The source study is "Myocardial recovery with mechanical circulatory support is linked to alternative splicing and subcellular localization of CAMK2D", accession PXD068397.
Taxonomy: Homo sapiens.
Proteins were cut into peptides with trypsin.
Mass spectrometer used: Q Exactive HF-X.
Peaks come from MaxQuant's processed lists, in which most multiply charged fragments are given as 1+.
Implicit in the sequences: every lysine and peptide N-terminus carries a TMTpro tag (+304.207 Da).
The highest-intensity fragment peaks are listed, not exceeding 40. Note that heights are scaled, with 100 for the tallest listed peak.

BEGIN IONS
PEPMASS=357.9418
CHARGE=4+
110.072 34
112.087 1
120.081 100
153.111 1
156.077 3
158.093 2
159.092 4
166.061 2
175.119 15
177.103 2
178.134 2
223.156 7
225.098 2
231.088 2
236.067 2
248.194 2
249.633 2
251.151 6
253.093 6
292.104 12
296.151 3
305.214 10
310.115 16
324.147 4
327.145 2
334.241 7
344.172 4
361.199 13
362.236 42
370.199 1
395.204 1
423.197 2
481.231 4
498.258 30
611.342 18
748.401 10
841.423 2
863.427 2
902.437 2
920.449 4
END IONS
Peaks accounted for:
110.072 Imm-H
112.087 Imm-R-NH3
120.081 Imm-F
158.093 y1-NH3
159.092 Imm-W
175.119 y1
223.156 internal-HI-CO
225.098 internal-DH-CO
249.633 y3++
251.151 internal-HI
253.093 internal-DH
296.151 internal-HW-CO
305.214 intact tag
310.115 internal-GDH
324.147 internal-HW
334.241 a1
344.172 y2-NH3
361.199 y2
362.236 b1
423.197 internal-GDHI
481.231 y3-NH3
498.258 y3
611.342 y4
748.401 y5
863.427 y6
902.437 y7-H2O
920.449 y7
ID: GFGDHIHWR
Estimated probability: 0.99
Modifications: only the fixed ones; Elemental formula: C60[13C]7H94N18[15N]2O15; Theoretical neutral mass: 1427.7383 Da; Share of listed intensity explained: 91%; From protein: Thioredoxin domain-containing protein 12 (TXNDC12, O95881); Species: Homo sapiens; Measured neutral mass: 1427.738 Da